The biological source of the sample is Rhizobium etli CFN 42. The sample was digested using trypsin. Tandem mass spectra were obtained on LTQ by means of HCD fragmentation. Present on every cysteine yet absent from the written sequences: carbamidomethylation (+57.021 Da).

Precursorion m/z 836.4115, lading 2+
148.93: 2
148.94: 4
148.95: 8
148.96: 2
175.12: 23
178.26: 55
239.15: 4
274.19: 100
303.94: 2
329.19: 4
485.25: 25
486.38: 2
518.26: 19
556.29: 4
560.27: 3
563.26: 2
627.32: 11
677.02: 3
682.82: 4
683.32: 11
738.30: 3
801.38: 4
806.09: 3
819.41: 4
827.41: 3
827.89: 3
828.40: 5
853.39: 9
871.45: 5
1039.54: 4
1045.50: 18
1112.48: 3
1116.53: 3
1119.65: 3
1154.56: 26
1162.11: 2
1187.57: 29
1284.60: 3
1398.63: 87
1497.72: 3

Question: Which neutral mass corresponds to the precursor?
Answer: The value is 1670.808 Da, the product of (m/z − 1.00728) and 2.

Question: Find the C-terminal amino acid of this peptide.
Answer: Arginine, written R.

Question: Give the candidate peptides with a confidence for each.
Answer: VRNDAAPFPADEDVR (confident, 99%)

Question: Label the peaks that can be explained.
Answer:
175.12	y1 +R
274.19	y2 +V
518.26	y4 +ED
801.38	y7 +PAD
1045.50	y9 +PF
1116.53	y10 +A
1187.57	y11 +A
485.25	b4
556.29	b5 +A
627.32	b6 +A
871.45	b8 +PF
1039.54	b10 +PA
1154.56	b11 +D
1398.63	b13 +ED
1497.72	b14 +V
239.15	b2-NH3
827.41	p-H2O^2+
827.89	p-NH3^2+

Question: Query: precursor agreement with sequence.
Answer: The theoretical m/z is 836.4079, which gives an error of +4.3 ppm.

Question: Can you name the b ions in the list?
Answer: b4, b5, b6, b8, b10, b11, b13 and b14.

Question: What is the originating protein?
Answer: Nif-specific regulatory protein (nifA, P54931), residues 160 to 174.

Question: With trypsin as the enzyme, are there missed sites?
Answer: The count is 1, after R2.